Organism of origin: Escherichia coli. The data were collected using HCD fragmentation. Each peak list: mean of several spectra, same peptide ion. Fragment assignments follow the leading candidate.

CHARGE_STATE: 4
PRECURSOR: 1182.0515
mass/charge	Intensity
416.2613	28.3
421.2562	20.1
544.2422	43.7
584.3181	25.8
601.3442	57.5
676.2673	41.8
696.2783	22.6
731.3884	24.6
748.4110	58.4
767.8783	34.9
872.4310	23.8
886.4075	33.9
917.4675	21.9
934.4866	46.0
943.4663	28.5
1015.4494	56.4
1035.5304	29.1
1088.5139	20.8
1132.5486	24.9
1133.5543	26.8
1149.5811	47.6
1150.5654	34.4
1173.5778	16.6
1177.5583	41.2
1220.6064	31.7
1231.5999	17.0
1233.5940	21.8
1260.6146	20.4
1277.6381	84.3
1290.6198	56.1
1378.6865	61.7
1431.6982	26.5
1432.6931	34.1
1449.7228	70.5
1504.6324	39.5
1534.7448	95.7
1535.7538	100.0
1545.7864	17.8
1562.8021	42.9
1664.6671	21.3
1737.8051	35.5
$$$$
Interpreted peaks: y12 (1277.6381) | y14 (1449.7228) | y13 (1378.6865) | y7 (748.4110) | y6 (601.3442) | b9-H2O (1015.4494) | y10 (1149.5811) | y8 (934.4866) | y15 (1562.8021) | b6-H2O (676.2673) | p-H2O⁴⁺ (1177.5583) | b13-H2O (1504.6324) | y10 iso1 (1150.5654) | y14-NH3 (1432.6931) | b8-H2O (886.4075) | y11 (1220.6064) | y9 (1035.5304) | y4 (416.2613) | y10-NH3 iso1 (1133.5543) | y14-H2O (1431.6982) | y6-NH3 (584.3181) | y10-NH3 (1132.5486) | y7-NH3 (731.3884) | b12-H2O²⁺ (696.2783) | y8-NH3 (917.4675) | b14-H2O (1664.6671) | y12-NH3 (1260.6146) | y15-NH3 (1545.7864)
Best hit: QPEHSN[+0.9840]PLEC[+57.0215]DTLC[+57.0215]FMGTTVVSGTAQAMVIATGANTWFGQLAGR
Confidence in the match: good
Alternative assignments: none
Molecular formula: C202H314N56O67S4 | Theoretical neutral mass: 4724.1768 Da | Share of listed intensity explained: 68% | Bonds covered: 11 of 43 | Organism: Escherichia coli | Residues the ladder does not order: Q1-V29, G39-Q40, L41-R44